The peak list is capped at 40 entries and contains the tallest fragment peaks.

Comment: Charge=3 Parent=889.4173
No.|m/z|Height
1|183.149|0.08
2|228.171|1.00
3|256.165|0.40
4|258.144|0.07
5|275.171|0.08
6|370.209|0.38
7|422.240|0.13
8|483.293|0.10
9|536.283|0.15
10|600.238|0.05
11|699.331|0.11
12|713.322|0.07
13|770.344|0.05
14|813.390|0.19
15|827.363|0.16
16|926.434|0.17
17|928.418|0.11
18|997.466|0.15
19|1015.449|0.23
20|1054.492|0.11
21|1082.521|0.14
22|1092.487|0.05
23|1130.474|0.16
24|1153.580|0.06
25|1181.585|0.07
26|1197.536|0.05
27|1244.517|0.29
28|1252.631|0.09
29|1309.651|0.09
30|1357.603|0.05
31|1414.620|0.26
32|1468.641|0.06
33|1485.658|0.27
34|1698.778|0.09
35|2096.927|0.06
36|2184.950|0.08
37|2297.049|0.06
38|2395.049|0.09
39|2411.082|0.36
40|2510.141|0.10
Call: (+57.02)-VVNLSSSSHNVAGLNDSDNYNFQK, probability 0.85; or something unlisted, probability 0.15
Chemical formula: C112H172N34O42
Error: -2.5 ppm
Bonds covered: 18 of 23
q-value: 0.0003
Neutral mass: 2665.230 Da
What each peak is:
a2	228.171
b2	256.165
y2-17	258.144
y2	275.171
b3	370.209
y3	422.240
b4	483.293
y4	536.283
y6	813.390
y7	928.418
y8	1015.449
b10	1082.521
y20(2+)	1092.487
y9	1130.474
b11	1181.585
y22-17(2+)	1197.536
y10	1244.517
b12	1252.631
b13	1309.651
y11	1357.603
y12	1414.620
y13-17	1468.641
y13	1485.658
y15	1698.778
y19	2096.927
y21	2297.049
y22	2411.082
y23	2510.141

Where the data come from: Source organism: Verticillium dahliae JR2. Conditions of this sample: strain: JR2; material: mycelium; medium: simulated xylem medium; time: 2 days; extract: GFP pull-down eluate. enzyme=trypsin. Acquisition instrument: Q Exactive HF. Fragment m/z values are singly charged equivalents where a charge could be assigned, and as recorded otherwise.